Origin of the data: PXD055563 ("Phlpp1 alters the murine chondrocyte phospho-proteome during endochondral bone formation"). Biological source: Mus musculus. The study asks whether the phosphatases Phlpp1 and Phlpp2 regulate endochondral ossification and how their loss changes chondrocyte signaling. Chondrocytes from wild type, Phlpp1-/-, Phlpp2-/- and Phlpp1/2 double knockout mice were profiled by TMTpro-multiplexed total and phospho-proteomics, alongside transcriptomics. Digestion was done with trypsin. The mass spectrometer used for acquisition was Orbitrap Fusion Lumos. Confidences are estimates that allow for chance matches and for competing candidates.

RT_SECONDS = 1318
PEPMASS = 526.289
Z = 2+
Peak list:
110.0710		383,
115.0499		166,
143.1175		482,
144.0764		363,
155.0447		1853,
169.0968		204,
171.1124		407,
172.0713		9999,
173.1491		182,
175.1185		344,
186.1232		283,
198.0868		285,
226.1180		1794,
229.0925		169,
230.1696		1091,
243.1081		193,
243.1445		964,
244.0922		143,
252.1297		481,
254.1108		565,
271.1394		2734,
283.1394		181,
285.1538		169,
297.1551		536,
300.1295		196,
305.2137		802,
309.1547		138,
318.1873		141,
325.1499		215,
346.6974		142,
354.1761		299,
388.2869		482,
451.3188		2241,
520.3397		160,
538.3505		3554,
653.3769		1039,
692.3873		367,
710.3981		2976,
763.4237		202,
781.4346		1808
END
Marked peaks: {"143.1175": "VA-28 internal", "144.0764": "a2", "155.0447": "b2-17", "171.1124": "VA internal", "172.0713": "b2", "243.1445": "a3", "244.0922": "AGD internal", "254.1108": "b3-17", "271.1394": "b3", "285.1538": "NVA internal", "305.2137": "intact tag", "325.1499": "b4-17", "346.6974": "y4-18^2", "451.3188": "y1", "520.3397": "y2-18", "538.3505": "y2", "653.3769": "y3", "692.3873": "y4-18", "710.3981": "y4", "763.4237": "y5-18", "781.4346": "y5"}
Sequence: GNVAGDSK(+304.21)
Reliability: 99%
Matched intensity: 81%
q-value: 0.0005
Source protein: Elongation factor 1-alpha 1 (Eef1a1, P10126)
Position in protein: 323-330
Neutral mass: 1050.563 Da